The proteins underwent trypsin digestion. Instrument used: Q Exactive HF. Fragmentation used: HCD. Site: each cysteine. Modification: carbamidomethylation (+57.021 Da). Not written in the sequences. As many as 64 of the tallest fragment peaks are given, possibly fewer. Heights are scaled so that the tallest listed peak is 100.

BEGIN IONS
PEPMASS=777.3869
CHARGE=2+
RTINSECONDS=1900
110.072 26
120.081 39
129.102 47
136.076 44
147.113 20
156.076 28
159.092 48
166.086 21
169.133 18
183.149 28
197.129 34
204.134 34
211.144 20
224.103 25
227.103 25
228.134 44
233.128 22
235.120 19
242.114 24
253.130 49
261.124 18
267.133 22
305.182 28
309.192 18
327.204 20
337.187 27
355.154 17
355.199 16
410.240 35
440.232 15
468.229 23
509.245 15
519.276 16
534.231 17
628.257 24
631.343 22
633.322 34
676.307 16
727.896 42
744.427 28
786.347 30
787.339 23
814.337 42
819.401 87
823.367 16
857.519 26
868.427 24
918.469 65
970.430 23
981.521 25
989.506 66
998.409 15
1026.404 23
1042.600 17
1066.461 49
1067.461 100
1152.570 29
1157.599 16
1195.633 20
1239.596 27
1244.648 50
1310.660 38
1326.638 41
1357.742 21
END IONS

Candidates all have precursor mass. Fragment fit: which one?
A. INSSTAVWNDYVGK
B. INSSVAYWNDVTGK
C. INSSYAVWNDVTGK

It's C: INSSYAVWNDVTGK.

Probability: 99%
Labelled peaks:
y1-H2O 129.102
imm(Y) 136.076
y1 147.113
imm(W) 159.092
y2 204.134
b2 228.134
y3 305.182
y5 519.276
y6 633.322
y7 819.401
y8 918.469
y9 989.506
y10 1152.570
y11 1239.596
y12 1326.638